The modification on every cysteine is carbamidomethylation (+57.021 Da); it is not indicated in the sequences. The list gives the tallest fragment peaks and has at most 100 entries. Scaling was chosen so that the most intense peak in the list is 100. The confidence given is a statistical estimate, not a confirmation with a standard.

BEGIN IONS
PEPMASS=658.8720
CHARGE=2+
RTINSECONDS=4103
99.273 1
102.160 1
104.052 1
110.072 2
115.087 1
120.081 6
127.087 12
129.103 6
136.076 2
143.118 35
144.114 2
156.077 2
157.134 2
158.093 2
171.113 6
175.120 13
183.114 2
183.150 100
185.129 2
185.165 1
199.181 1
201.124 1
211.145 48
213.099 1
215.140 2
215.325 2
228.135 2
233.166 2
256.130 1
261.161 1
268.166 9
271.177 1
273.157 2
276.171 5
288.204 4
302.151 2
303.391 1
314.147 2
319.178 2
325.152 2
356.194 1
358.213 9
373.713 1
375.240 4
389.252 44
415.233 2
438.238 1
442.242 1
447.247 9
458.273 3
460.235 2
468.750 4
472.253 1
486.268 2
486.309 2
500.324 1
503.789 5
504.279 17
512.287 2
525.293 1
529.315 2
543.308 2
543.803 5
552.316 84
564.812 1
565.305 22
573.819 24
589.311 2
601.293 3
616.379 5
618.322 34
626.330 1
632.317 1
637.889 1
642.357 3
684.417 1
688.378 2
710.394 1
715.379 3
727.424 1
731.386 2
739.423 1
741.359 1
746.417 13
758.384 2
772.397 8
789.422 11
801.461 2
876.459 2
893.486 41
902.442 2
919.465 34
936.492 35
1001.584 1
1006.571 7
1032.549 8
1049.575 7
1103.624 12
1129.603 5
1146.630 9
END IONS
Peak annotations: 175.12 -> y_1; 288.20 -> y_2; 389.25 -> y_3; 504.28 -> y_4; 618.32 -> y_5; 789.42 -> y_6; 936.49 -> y_7; 468.75 -> y_7^2; 1049.58 -> y_8; 525.29 -> y_8^2; 1146.63 -> y_9; 573.82 -> y_9^2; 171.11 -> b_2; 268.17 -> b_3; 158.09 -> y_1-17; 271.18 -> y_2-17; 486.27 -> y_4-18; 601.29 -> y_5-17; 772.40 -> y_6-17; 919.47 -> y_7-17; 460.24 -> y_7-17^2; 1032.55 -> y_8-17; 1129.60 -> y_9-17; 564.81 -> y_9-18^2; 565.31 -> y_9-17^2; 143.12 -> a_2; 183.15 -> IP-28 internal; 211.15 -> IP internal; 215.14 -> TL internal; 233.17 -> IF-28 internal; 261.16 -> IF internal; 319.18 -> FK(+43.01) internal; 358.21 -> PIF internal; 529.32 -> PIFK(+43.01) internal; 758.38 -> PIFK(+43.01)ND internal; 120.08 -> imm F
ID: GIPIFK(+43.01)NDTLR
ID confidence: probable
Other possibilities: n/a
Modified residues: carbamylation on K6
Calculated mass: 1315.7248 Da
Precursor error: +3.5 ppm
Matched intensity: 64%
Bonds covered: 9 of 10
Observed mass: 1315.729 Da

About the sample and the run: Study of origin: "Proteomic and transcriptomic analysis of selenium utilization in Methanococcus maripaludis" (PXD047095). The sample was obtained from Methanococcus maripaludis. The proteins were cleaved with trypsin. The instrument was Q Exactive, and the fragmentation method was HCD.